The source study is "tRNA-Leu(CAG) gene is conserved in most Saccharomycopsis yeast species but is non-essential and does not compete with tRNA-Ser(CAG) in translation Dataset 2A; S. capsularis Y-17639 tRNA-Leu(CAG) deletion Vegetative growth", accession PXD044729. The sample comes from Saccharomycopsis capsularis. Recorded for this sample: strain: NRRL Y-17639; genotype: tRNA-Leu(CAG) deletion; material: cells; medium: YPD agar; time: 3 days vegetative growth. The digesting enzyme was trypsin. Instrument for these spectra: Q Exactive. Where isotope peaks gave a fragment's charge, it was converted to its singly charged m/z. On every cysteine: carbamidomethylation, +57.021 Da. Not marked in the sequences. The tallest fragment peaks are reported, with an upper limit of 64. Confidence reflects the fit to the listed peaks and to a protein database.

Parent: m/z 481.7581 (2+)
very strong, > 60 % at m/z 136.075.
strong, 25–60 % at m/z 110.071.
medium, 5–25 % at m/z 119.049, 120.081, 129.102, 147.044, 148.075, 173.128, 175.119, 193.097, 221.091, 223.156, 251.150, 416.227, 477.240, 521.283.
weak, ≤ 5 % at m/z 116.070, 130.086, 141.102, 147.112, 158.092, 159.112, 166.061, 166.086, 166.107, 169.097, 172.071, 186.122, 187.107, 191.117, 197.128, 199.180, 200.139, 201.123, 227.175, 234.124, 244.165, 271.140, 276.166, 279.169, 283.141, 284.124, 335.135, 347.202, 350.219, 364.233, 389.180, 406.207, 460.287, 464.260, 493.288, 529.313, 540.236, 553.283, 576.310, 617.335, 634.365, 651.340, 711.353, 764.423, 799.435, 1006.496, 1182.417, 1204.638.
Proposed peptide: YGNVIHLF (probable)
Modifications: none
Theoretical neutral mass: 961.5022 Da
Mass error: -0.5 ppm
Intensity explained: 62%
Bonds covered: 6 of 7
Protein: Pyruvate carboxylase (DASC09_051060, A0AAV5QSU1)
Protein positions: 240-247
Termini: one end was not made by the enzyme
Peak assignments: 110.07 H immonium, 120.08 F immonium, 136.08 Y immonium, 148.08 y1-H2O, 166.09 y1, 172.07 internal-GN, 193.10 a2, 221.09 b2, 223.16 internal-IH-CO, 251.15 internal-IH, 271.14 internal-GNV, 279.17 y2, 335.14 b3, 350.22 internal-VIH, 364.23 internal-IHL, 416.23 y3, 464.26 internal-NVIH, 529.31 y4